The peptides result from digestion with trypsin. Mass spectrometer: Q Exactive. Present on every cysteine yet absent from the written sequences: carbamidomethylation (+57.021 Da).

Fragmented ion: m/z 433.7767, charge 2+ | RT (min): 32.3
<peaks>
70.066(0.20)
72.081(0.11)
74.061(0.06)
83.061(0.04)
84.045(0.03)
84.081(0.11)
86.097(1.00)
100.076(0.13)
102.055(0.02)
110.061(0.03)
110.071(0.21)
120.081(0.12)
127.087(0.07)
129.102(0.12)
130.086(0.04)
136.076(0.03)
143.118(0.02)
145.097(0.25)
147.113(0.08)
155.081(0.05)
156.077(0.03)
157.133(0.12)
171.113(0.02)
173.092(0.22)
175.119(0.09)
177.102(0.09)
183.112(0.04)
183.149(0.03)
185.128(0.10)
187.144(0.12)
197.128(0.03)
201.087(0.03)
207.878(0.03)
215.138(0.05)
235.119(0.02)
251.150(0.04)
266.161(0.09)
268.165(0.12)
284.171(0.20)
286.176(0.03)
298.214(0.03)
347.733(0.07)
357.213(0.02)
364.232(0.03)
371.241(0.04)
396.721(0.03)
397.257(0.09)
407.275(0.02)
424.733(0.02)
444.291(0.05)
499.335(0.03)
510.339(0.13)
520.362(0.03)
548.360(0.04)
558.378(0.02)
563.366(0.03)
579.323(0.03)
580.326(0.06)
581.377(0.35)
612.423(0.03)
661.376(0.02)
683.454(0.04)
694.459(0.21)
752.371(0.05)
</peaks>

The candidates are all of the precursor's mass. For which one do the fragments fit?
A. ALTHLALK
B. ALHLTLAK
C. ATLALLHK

C, namely ATLALLHK. Matched b and y ions by option: 4 for A, 2 for B and 10 for C.

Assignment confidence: very high, 99%
Fragment ions: 74.06 -> immonium T, 84.08 -> immonium K-NH3, 86.10 -> immonium L/I, 110.07 -> immonium H, 129.10 -> y1-H2O, 130.09 -> y1-NH3, 145.10 -> a2, 147.11 -> y1, 155.08 -> b2-H2O, 173.09 -> b2, 187.14 -> int(TL-CO), 197.13 -> int(TL-H2O), 215.14 -> int(TL), 251.15 -> int(LH), 266.16 -> y2-H2O, 268.17 -> b3-H2O, 284.17 -> y2, 286.18 -> b3, 298.21 -> int(LAL), 347.73 -> y6++, 357.21 -> b4, 364.23 -> int(LLH), 397.26 -> y3, 510.34 -> y4, 581.38 -> y5, 694.46 -> y6
Apparently also in the isolation window: IAESDVALKPVR, 3+, precursor 433.25. Ions: 175.12 -> y1, 185.13 -> b2, 371.24 -> y3, 499.34 -> y4, 612.42 -> y5, 683.45 -> y6